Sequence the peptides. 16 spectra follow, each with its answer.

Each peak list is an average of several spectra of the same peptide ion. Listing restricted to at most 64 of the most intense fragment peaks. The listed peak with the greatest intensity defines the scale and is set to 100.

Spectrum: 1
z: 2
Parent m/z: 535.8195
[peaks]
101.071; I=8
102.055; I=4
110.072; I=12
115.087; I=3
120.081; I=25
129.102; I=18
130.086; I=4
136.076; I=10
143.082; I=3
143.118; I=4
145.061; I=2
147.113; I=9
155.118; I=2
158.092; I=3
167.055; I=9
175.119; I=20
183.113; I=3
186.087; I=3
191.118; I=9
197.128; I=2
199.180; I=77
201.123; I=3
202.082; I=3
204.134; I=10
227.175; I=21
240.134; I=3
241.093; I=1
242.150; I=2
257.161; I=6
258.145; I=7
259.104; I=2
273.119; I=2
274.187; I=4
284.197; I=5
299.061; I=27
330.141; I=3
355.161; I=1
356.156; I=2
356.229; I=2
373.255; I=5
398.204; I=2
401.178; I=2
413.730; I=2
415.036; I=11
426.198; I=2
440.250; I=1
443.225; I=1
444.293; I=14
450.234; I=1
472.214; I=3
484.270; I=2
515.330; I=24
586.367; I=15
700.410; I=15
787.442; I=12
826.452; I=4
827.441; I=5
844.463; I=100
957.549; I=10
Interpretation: LLGSNAAAVVR (0.99)
Chemical formula: C46H83N15O14 | From protein: Universal stress protein F (uspF, P37903)
Fragment annotation: 175.119 y1; 274.187 y2; 373.255 y3; 444.293 y4; 515.330 y5; 586.367 y6; 700.410 y7; 787.442 y8; 844.463 y9; 957.549 y10; 227.175 b2; 284.197 b3; 158.092 y1-NH3; 257.161 y2-NH3; 356.229 y3-NH3; 826.452 y9-H2O; 827.441 y9-NH3; 413.730 y9-H2O^2; 199.180 a2; 115.087 int AA-CO; 143.082 int AA; 145.061 int GS; 186.087 int NA; 202.082 int SN; 240.134 int LGS-H2O; 241.093 int GSN-H2O; 242.150 int AAV; 258.145 int LGS; 259.104 int GSN; 273.119 int SNA; 330.141 int GSNA

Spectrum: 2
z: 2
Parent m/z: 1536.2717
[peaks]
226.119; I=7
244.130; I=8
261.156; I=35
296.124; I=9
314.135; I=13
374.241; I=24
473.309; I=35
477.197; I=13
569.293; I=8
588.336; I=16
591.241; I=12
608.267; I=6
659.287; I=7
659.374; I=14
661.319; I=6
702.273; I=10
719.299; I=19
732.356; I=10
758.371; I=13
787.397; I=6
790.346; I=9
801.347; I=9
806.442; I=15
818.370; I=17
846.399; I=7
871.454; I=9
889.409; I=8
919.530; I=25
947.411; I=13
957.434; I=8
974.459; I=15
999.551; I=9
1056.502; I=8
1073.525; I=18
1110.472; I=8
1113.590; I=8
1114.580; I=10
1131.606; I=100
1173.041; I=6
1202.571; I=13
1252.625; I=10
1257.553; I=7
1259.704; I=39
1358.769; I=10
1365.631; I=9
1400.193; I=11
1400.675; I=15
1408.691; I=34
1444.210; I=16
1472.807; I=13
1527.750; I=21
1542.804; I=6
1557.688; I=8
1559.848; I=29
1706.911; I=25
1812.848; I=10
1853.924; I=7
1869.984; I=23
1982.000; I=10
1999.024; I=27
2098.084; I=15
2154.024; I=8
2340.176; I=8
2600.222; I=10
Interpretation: LAAPSEYNQVEYFSNVKPDLFADVINK (0.99)
Chemical formula: C141H211N33O44 | From protein: Cytochrome bo(3) ubiquinol oxidase subunit 2 (cyoA, P0ABJ1)
Fragment annotation: 261.156 y2; 374.241 y3; 473.309 y4; 588.336 y5; 659.374 y6; 806.442 y7; 919.530 y8; 1131.606 y10; 1259.704 y11; 1358.769 y12; 1472.807 y13; 1559.848 y14; 1706.911 y15; 1869.984 y16; 1999.024 y17; 2098.084 y18; 2340.176 y20; 1408.691 y24^2; 1444.210 y25^2; 569.293 b6; 732.356 b7; 846.399 b8; 974.459 b9; 1073.525 b10; 1202.571 b11; 1365.631 b12; 1812.848 b16; 244.130 y2-NH3; 1114.580 y10-NH3; 1542.804 y14-NH3; 1982.000 y17-NH3; 1400.193 y24-NH3^2; 957.434 b9-NH3; 1056.502 b10-NH3; 1527.750 parent-NH3^2; 296.124 int PSE-H2O; 314.135 int PSE; 477.197 int PSEY; 591.241 int PSEYN; 719.299 int PSEYNQ; 1400.675 y24-NH3^2 isotope

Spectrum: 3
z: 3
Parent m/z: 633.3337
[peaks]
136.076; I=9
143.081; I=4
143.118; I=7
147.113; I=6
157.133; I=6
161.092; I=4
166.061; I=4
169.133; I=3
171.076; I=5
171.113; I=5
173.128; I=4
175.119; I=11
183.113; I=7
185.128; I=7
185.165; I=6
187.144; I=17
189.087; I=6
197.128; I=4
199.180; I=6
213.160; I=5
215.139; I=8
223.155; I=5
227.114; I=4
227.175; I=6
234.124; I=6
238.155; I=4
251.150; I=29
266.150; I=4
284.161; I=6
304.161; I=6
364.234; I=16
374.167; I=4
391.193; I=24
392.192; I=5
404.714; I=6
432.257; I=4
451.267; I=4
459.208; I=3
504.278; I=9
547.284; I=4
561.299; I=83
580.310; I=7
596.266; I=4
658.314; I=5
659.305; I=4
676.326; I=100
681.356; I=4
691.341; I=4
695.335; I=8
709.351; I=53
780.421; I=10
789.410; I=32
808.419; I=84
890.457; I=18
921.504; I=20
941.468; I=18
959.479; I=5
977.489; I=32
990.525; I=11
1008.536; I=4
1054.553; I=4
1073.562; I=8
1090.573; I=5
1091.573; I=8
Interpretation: LHLSEEVLSTLDGISRE (0.99)
Chemical formula: C81H136N22O30 | From protein: Pyridoxine 4-dehydrogenase (pdxI, P25906)
Fragment annotation: 304.161 y2; 391.193 y3; 504.278 y4; 561.299 y5; 676.326 y6; 789.410 y7; 890.457 y8; 977.489 y9; 1090.573 y10; 251.150 b2; 364.234 b3; 451.267 b4; 580.310 b5; 709.351 b6; 808.419 b7; 404.714 b7^2; 921.504 b8; 1008.536 b9; 374.167 y3-NH3; 658.314 y6-H2O; 659.305 y6-NH3; 959.479 y9-H2O; 691.341 b6-H2O; 990.525 b9-H2O; 1091.573 b10-H2O; 223.155 a2; 681.356 a6; 780.421 a7; 143.118 int GI-CO; 161.092 int ST-CO; 171.076 int ST-H2O; 171.113 int GI; 185.165 int VL-CO; 187.144 int TL-CO; 189.087 int ST; 197.128 int TL-H2O; 213.160 int VL; 215.139 int TL; 459.208 int LSEE; 392.192 y3 isotope

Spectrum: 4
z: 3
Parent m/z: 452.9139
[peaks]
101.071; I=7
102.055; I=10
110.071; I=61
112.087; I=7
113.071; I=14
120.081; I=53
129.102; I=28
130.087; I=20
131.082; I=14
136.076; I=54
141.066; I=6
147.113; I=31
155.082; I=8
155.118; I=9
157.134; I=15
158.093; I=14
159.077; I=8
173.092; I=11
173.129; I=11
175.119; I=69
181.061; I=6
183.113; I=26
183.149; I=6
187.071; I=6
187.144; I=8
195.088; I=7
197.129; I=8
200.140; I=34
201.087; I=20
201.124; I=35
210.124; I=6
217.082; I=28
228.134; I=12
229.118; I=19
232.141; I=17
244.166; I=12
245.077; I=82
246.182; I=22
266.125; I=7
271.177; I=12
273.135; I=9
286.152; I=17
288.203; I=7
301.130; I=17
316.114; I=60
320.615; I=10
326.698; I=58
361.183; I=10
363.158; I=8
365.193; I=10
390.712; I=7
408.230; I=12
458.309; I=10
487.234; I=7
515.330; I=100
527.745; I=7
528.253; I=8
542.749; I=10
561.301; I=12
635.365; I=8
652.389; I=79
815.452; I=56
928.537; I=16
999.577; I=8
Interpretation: LDEALYHGAVLR (0.99)
Chemical formula: C61H97N17O18 | From protein: Cation efflux system protein CusA (cusA, P38054)
Fragment annotation: 175.119 y1; 288.203 y2; 458.309 y4; 515.330 y5; 652.389 y6; 326.698 y6^2; 815.452 y7; 408.230 y7^2; 928.537 y8; 999.577 y9; 229.118 b2; 158.093 y1-NH3; 271.177 y2-NH3; 635.365 y6-NH3; 201.124 a2; 173.092 int EA-CO; 195.088 int HG; 201.087 int EA; 217.082 int DE-CO; 228.134 int GAV; 245.077 int DE; 266.125 int HGA; 273.135 int YH-CO; 301.130 int YH; 316.114 int DEA; 365.193 int HGAV; 102.055 E immonium; 110.071 H immonium; 112.087 R-NH3 immonium; 136.076 Y immonium

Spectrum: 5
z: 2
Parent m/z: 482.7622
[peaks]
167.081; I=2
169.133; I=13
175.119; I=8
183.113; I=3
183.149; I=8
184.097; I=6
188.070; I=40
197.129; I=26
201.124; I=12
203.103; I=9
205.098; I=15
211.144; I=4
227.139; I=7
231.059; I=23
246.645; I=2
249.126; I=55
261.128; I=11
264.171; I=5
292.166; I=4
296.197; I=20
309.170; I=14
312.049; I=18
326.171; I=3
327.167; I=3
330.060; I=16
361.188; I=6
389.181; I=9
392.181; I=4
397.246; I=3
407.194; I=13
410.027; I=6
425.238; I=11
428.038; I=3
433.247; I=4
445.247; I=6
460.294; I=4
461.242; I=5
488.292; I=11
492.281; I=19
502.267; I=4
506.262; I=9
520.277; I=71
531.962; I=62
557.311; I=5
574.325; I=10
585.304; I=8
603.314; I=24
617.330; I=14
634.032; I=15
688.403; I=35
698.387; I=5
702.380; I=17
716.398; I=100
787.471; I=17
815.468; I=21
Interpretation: KYDIPVVM (0.99)
Chemical formula: C45H73N9O12S | From protein: Tryptophanase (tnaA, P0A853)
Fragment annotation: 249.126 y2; 445.247 y4; 292.166 b2; 407.194 b3; 520.277 b4; 617.330 b5; 309.170 b5^2; 716.398 b6; 815.468 b7; 389.181 b3-H2O; 502.267 b4-H2O; 698.387 b6-H2O; 264.171 a2; 492.281 a4; 688.403 a6; 787.471 a7; 296.197 int PVV; 326.171 int DIP; 392.181 int YDI; 425.238 int DIPV

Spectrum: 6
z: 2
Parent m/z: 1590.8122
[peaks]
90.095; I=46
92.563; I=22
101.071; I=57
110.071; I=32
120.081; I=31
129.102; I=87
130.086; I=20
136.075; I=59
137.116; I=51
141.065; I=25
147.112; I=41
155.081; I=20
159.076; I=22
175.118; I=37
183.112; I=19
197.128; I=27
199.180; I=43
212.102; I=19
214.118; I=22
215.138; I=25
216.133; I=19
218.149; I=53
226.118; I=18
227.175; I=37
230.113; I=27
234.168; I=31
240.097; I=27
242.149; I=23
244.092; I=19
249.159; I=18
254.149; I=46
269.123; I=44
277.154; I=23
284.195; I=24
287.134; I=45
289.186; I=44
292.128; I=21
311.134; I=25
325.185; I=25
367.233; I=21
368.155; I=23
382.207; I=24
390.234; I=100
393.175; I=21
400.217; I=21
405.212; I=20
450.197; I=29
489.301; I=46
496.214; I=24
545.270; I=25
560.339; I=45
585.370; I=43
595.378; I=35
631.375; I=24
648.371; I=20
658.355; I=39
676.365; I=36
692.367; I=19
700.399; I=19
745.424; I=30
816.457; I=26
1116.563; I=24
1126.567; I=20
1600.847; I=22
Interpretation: LLGTQYISKQEYDQALADAQQANAAVTAAK (0.90)
Chemical formula: C138H222N38O48 | From protein: Multidrug efflux pump subunit AcrA (acrA, P0AE06)
Fragment annotation: 147.112 y1; 218.149 y2; 289.186 y3; 390.234 y4; 489.301 y5; 560.339 y6; 631.375 y7; 745.424 y8; 816.457 y9; 227.175 b2; 284.195 b3; 676.365 b6; 129.102 y1-H2O; 130.086 y1-NH3; 367.233 b4-H2O; 658.355 b6-H2O; 199.180 a2; 648.371 a6; 242.149 int AAV; 269.123 int GTQ-H2O; 287.134 int GTQ; 393.175 int TQY; 400.217 int LGTQ; 405.212 int QYI; 450.197 int GTQY; 101.071 Q immonium; 136.075 Y immonium

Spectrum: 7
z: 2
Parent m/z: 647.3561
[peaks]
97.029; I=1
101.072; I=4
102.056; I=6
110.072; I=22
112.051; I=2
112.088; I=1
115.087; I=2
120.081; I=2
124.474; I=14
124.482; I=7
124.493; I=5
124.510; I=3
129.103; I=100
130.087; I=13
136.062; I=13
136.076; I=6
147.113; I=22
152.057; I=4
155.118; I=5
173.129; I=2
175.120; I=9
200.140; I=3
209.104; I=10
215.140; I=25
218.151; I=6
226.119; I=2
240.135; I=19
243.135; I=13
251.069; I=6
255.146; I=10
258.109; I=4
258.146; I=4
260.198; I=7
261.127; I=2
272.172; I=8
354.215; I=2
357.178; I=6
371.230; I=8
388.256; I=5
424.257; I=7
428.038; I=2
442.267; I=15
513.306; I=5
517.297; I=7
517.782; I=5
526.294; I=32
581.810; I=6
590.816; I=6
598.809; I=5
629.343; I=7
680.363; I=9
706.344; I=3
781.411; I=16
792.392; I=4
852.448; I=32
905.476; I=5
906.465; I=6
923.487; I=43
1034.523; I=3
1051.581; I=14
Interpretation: LEKAATYEQIK (0.99)
Chemical formula: C58H96N14O19 | From protein: Glyceraldehyde-3-phosphate dehydrogenase A (gapA, P0A9B2)
Fragment annotation: 147.113 y1; 260.198 y2; 388.256 y3; 517.297 y4; 680.363 y5; 781.411 y6; 852.448 y7; 923.487 y8; 1051.581 y9; 526.294 y9^2; 590.816 y10^2; 243.135 b2; 371.230 b3; 442.267 b4; 513.306 b5; 906.465 b8; 1034.523 b9; 129.103 y1-H2O; 130.087 y1-NH3; 905.476 y8-H2O; 581.810 y10-H2O^2; 424.257 b4-H2O; 215.140 a2; 200.140 int KA; 240.135 int EK-H2O; 258.109 int EQ; 258.146 int EK; 101.072 Q immonium; 102.056 E immonium; 136.076 Y immonium

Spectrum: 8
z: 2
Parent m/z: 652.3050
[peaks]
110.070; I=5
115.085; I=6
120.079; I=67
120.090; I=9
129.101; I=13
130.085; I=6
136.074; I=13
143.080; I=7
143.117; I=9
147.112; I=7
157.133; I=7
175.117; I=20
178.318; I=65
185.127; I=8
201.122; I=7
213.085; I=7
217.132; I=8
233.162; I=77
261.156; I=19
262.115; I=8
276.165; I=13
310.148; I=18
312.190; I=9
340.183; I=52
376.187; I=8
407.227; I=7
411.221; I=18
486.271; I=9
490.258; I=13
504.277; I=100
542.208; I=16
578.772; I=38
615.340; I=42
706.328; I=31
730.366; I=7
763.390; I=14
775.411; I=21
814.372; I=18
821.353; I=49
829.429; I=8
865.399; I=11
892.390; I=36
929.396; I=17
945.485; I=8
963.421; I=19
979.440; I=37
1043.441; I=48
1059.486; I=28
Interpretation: LFNDYM[Oxidation]PPYK (0.99)
Chemical formula: C62H86N12O17S | From protein: Periplasmic beta-glucosidase (bglX, P33363)
Fragment annotation: 147.112 y1; 407.227 y3; 504.277 y4; 814.372 y6; 929.396 y7; 1043.441 y8; 261.156 b2; 129.101 y1-H2O; 130.085 y1-NH3; 486.271 y4-H2O; 865.399 y7-CH4SO; 979.440 y8-CH4SO; 233.162 a2; 120.079 F immonium; 136.074 Y immonium

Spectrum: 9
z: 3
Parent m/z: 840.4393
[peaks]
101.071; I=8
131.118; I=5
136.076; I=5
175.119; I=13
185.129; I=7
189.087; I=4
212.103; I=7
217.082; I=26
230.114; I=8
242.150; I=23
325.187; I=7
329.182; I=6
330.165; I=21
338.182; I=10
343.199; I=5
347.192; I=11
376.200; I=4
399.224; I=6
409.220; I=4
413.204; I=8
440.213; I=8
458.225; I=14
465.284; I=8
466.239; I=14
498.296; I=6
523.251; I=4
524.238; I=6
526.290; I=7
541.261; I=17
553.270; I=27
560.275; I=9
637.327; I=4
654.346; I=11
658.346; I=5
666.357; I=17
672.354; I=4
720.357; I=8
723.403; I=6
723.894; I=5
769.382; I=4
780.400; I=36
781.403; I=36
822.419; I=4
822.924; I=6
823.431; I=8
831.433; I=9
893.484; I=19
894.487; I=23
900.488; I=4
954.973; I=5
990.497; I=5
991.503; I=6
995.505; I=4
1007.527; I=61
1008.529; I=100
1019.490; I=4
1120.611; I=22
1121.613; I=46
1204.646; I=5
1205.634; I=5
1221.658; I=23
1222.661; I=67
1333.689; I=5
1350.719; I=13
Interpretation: LAVDVIVNAANPSLM[Oxidation]GGGGVDGAIHR (0.90)
Chemical formula: C107H179N33O35S | From protein: O-acetyl-ADP-ribose deacetylase (ymdB, P0A8D6)
Fragment annotation: 175.119 y1; 995.505 y11; 720.357 y15^2; 954.973 y20^2; 185.129 b2; 399.224 b4; 498.296 b5

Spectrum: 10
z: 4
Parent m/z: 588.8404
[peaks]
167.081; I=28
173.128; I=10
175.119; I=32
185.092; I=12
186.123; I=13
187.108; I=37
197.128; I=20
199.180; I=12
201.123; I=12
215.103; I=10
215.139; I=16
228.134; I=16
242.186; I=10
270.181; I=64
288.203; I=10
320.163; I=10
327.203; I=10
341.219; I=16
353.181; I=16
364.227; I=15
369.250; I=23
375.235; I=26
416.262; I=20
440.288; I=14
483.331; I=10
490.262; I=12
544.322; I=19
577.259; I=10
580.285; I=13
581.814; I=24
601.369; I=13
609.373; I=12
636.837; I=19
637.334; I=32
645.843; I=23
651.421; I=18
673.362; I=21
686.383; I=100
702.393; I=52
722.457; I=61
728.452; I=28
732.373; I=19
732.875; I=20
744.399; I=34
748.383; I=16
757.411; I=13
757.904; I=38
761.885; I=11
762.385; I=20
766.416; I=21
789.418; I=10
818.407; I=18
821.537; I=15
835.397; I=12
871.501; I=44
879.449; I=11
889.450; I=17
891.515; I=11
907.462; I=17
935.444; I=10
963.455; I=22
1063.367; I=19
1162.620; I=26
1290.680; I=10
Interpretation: LKIGAPAAVQIQYQGKPVDLSR (0.99)
Chemical formula: C106H178N30O30 | From protein: Cytoskeleton protein RodZ (rodZ, P27434)
Fragment annotation: 175.119 y1; 375.235 y3; 490.262 y4; 686.383 y6; 871.501 y8; 1162.620 y10; 581.814 y10^2; 1290.680 y11; 645.843 y11^2; 702.393 y12^2; 766.416 y13^2; 242.186 b2; 483.331 b5; 651.421 b7; 722.457 b8; 636.837 y11-H2O^2; 637.334 y11-NH3^2; 757.411 y13-H2O^2; 757.904 y13-NH3^2; 173.128 int LS-CO; 186.123 int GK; 187.108 int VD-CO; 197.128 int PV; 201.123 int LS; 215.103 int VD; 228.134 int VQ; 341.219 int VQI

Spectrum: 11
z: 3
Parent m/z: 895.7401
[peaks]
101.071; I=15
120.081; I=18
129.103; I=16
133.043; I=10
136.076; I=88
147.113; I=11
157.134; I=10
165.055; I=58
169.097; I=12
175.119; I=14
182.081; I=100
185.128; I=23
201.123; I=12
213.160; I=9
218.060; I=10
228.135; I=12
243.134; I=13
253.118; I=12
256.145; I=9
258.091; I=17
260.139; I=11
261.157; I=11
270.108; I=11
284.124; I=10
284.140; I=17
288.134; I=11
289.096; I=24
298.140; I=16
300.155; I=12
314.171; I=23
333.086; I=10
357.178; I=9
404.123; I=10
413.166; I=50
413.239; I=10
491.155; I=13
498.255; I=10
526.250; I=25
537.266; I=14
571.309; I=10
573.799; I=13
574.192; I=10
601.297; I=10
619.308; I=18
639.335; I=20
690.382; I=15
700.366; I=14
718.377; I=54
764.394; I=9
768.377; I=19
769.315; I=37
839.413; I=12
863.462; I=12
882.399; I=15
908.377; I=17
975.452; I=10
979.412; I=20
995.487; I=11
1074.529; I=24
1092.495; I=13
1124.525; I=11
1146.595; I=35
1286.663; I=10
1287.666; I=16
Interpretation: LAEVTGFPC[Carbamidomethyl]VPAEDLIEATSDC[Carbamidomethyl]GAY (0.90)
Chemical formula: C116H177N27O42S2 | From protein: Aspartate ammonia-lyase (aspA, P0AC38)
Fragment annotation: 182.081 y1; 253.118 y2; 185.128 b2; 314.171 b3; 413.239 b4; 571.309 b6; 718.377 b7; 975.452 b9; 1074.529 b10; 700.366 b7-H2O; 157.134 a2; 690.382 a7; 289.096 int C[Carbamidomethyl]GA; 298.140 int PAE; 300.155 int AEV; 333.086 int DC[Carbamidomethyl]G; 404.123 int DC[Carbamidomethyl]GA; 413.166 int PAED; 526.250 int PAEDL; 639.335 int PAEDLI; 120.081 F immonium; 133.043 C(cam) immonium; 136.076 Y immonium

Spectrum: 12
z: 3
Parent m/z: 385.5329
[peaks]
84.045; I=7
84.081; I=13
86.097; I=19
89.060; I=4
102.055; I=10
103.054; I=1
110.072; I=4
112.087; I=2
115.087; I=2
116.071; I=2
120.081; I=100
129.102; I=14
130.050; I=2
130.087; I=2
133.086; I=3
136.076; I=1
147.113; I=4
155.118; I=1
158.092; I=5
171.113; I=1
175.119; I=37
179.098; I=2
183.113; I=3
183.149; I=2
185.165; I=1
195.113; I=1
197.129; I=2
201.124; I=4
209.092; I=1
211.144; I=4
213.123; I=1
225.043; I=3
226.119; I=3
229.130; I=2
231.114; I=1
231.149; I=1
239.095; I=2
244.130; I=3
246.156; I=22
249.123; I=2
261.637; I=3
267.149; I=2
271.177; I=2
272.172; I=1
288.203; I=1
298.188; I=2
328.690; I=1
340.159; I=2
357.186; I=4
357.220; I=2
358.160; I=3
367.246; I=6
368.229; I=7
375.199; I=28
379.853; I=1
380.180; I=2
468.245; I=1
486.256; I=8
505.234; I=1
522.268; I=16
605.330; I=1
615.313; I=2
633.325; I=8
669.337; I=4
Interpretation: KN[Deamidated]IEFFEAR (0.99)
Chemical formula: C53H79N13O16 | From protein: Large ribosomal subunit protein bL9 (rplI, P0A7R1)
Fragment annotation: 175.119 y1; 246.156 y2; 375.199 y3; 522.268 y4; 261.637 y4^2; 669.337 y5; 244.130 b2; 486.256 b4; 633.325 b5; 158.092 y1-NH3; 229.130 y2-NH3; 357.186 y3-H2O; 179.098 y3-H2O^2; 226.119 b2-H2O; 468.245 b4-H2O; 615.313 b5-H2O; 605.330 a5; 358.160 int N[Deamidated]IE; 505.234 int N[Deamidated]IEF; 84.045 E-H2O immonium; 84.081 K-NH3 immonium; 86.097 L/I immonium; 102.055 E immonium; 112.087 R-NH3 immonium; 120.081 F immonium

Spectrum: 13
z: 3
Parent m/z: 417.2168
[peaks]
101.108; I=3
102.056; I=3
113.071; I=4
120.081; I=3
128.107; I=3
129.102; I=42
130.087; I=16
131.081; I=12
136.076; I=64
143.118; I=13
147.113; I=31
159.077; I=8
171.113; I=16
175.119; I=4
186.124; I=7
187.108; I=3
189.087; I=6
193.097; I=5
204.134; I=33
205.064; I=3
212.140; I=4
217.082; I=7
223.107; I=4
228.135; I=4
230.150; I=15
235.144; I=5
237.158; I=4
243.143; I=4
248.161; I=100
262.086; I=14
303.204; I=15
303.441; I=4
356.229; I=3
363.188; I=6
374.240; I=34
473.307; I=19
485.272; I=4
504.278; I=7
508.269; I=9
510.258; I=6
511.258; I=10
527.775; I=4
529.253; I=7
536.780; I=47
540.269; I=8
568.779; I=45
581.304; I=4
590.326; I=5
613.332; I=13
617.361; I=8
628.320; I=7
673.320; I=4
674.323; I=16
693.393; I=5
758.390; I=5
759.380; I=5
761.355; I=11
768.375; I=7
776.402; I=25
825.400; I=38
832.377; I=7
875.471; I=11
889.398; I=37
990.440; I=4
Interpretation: LGGM[Oxidation]VWRADTK (0.99)
Chemical formula: C54H88N16O16S | From protein: Outer membrane protein A (ompA, P0A910)
Fragment annotation: 147.113 y1; 248.161 y2; 363.188 y3; 590.326 y5; 776.402 y6; 875.471 y7; 540.269 y9^2; 568.779 y10^2; 171.113 b2; 228.135 b3; 129.102 y1-H2O; 130.087 y1-NH3; 230.150 y2-H2O; 758.390 y6-H2O; 759.380 y6-NH3; 508.269 y9-CH4SO^2; 536.780 y10-CH4SO^2; 143.118 a2; 262.086 int GGM[Oxidation]; 529.253 int WRAD; 101.108 K immonium

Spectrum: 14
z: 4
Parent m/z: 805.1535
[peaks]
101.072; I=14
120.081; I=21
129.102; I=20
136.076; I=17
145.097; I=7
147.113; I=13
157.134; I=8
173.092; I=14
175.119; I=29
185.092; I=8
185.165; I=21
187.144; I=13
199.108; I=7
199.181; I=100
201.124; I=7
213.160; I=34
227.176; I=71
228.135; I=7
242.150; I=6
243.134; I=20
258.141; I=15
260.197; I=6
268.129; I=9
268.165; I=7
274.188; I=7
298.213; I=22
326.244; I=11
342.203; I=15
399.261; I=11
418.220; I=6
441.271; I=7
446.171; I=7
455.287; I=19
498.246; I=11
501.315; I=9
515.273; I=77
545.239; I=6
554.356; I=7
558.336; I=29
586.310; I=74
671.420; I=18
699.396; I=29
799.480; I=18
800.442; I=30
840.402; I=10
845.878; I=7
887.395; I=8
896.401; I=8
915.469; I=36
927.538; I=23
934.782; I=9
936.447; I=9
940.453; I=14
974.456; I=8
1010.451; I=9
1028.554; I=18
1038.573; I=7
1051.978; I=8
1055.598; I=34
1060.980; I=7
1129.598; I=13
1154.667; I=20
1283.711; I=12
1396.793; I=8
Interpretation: LLATPSTC[Carbamidomethyl]VQFKPHC[Carbamidomethyl]SNFTLDTIAPGWR (0.90)
Chemical formula: C144H221N39O41S2 | From protein: 3',5'-cyclic adenosine monophosphate phosphodiesterase CpdA (cpdA, P0AEW4)
Fragment annotation: 175.119 y1; 418.220 y3; 515.273 y4; 258.141 y4^2; 586.310 y5; 699.396 y6; 800.442 y7; 915.469 y8; 1028.554 y9; 1129.598 y10; 936.447 y16^2; 940.453 y24^3; 227.176 b2; 298.213 b3; 399.261 b4; 840.402 b22^3; 498.246 y4-NH3; 199.181 a2; 145.097 int AT-CO; 173.092 int AT; 185.092 int PS; 199.108 int TP; 228.135 int VQ; 446.171 int PSTC[Carbamidomethyl]; 545.239 int PSTC[Carbamidomethyl]V; 101.072 Q immonium; 120.081 F immonium

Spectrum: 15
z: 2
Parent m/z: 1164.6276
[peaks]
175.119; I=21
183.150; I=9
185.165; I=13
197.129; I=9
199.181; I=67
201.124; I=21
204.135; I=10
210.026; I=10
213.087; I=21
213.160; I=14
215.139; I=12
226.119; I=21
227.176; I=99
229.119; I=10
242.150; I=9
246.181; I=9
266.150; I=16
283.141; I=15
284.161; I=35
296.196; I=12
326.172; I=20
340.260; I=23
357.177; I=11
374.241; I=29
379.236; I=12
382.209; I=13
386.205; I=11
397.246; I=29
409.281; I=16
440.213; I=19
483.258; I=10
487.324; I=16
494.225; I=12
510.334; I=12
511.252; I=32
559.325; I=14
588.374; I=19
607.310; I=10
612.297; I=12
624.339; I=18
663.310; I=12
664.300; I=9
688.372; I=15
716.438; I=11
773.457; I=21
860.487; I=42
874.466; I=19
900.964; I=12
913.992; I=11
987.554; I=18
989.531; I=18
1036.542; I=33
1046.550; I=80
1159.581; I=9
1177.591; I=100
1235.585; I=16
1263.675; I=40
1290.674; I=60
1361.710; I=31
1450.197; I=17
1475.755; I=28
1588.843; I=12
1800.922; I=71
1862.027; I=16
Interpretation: LIISTPDLNAIMGESGGATLGAVK (0.99)
Chemical formula: C101H174N26O34S | From protein: ABC transporter periplasmic-binding protein YphF (yphF, P77269)
Fragment annotation: 246.181 y2; 374.241 y4; 487.324 y5; 588.374 y6; 716.438 y8; 773.457 y9; 860.487 y10; 989.531 y11; 1046.550 y12; 1177.591 y13; 1290.674 y14; 1361.710 y15; 1475.755 y16; 1588.843 y17; 1800.922 y19; 900.964 y19^2; 227.176 b2; 340.260 b3; 1159.581 y13-H2O; 409.281 b4-H2O; 510.334 b5-H2O; 199.181 a2; 197.129 int TL-H2O; 201.124 int IS; 213.087 int PD; 215.139 int TL; 229.119 int DL; 242.150 int LGA; 326.172 int PDL; 440.213 int PDLN; 511.252 int PDLNA; 624.339 int PDLNAI

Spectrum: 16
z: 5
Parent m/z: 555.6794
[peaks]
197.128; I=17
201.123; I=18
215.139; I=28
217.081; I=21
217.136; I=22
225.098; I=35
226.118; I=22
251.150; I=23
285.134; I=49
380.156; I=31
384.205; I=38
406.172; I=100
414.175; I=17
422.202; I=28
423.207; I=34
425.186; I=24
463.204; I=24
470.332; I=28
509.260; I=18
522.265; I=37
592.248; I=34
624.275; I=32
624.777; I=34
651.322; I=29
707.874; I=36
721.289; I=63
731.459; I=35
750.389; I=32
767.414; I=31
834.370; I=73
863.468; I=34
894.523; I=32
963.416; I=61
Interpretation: LGGLHSAQVLLHSVDFHEIEEC[Carbamidomethyl]QR (0.90)
Chemical formula: C120H188N36O38S | From protein: Broad specificity amino-acid racemase YgeA (ygeA, P03813)
Fragment annotation: 463.204 y3; 592.248 y4; 721.289 y5; 834.370 y6; 963.416 y7; 624.275 y9^2; 863.468 b9; 414.175 int FHE; 624.777 y9^2 isotope

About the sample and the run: The analysed material came from Escherichia coli. Fragmented using HCD.